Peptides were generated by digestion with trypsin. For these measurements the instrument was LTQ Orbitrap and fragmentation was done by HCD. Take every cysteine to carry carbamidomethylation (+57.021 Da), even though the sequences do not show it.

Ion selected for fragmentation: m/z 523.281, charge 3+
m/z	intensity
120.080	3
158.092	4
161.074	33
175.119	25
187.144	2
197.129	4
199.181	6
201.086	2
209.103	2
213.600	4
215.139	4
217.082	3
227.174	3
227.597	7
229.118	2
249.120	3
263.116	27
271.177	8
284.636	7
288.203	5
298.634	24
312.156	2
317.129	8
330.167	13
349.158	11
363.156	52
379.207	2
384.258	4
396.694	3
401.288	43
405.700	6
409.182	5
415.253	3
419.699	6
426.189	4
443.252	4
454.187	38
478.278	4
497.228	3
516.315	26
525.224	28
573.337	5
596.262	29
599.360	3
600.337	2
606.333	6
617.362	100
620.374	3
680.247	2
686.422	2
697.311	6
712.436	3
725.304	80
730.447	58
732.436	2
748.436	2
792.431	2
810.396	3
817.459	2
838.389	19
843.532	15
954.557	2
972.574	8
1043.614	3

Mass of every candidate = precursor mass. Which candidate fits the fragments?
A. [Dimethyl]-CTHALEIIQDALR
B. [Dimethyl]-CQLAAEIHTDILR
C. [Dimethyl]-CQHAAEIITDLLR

C

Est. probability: 90%
Peak assignments:
158.09 y1-NH3
161.07 a1
175.12 y1
187.14 int. IT-CO
197.13 int. IT-H2O
199.18 int. II-CO
201.09 int. AE
209.10 int. HA
215.14 int. IT
217.08 int. TD
227.17 int. II
227.60 b3++
229.12 int. DL
263.12 b4++
271.18 y2-NH3
288.20 y2
298.63 b5++
312.16 int. ITD-H2O
317.13 b2
330.17 int. ITD
363.16 b6++
384.26 y3-NH3
401.29 y3
409.18 int. HAAE
419.70 b7++
426.19 a3
443.25 int. IITD
454.19 b3
478.28 y8-NH3++
497.23 a4
516.32 y4
525.22 b4
596.26 b5
600.34 y5-NH3
617.36 y5
697.31 a6
712.44 y6-H2O
725.30 b6
730.45 y6
810.40 a7
838.39 b7
843.53 y7
954.56 y8-H2O
972.57 y8
1043.61 y9